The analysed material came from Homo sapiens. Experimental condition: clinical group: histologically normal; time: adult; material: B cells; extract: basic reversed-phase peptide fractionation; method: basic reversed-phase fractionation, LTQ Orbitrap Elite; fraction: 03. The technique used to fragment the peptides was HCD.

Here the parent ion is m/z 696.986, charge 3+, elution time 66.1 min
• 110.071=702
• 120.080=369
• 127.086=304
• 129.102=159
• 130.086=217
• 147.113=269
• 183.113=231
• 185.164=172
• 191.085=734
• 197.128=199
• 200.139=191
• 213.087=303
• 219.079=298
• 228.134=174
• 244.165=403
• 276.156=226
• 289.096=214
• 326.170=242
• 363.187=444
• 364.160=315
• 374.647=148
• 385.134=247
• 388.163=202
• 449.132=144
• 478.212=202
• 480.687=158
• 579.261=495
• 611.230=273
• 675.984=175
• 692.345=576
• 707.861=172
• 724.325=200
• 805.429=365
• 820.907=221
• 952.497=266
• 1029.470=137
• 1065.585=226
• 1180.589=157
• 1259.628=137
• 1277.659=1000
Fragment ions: {"y(1) +K": 147.113, "y(2) +E": 276.156, "y(3) +S": 363.187, "y(4) +D": 478.212, "y(5) +T": 579.261, "y(6) +L": 692.345, "y(7) +L": 805.429, "y(8) +F": 952.497, "y(9) +L": 1065.585, "y(11) +PD": 1277.659, "y(12)(2+) +H": 707.861, "y(14)(2+) +PE": 820.907, "b(2) +M[Oxidation]A": 219.079, "b(4) +DD": 449.132, "y(1)-H2O": 129.102, "y(1)-NH3": 130.086, "b(4)-CH4SO": 385.134, "b(6)-CH4SO": 611.230, "a(2)": 191.085, "DP internal": 213.087, "PDL internal": 326.170, "PEH internal": 364.160, "imm. H": 110.071, "imm. F": 120.080}
First choice: M[Oxidation]ADDPEHPDLFLLTDSEK
How sure: 0.99
PTMs: oxidation on M1
Cleavages seen: 13 of 17
Source protein: Ras-specific guanine nucleotide-releasing factor RalGPS2 (RALGPS2, Q86X27)
Protein's organism: Homo sapiens
Precursor neutral mass: 2087.936 Da
Order taken from the database: M1-A2, P5-E6, P8-D9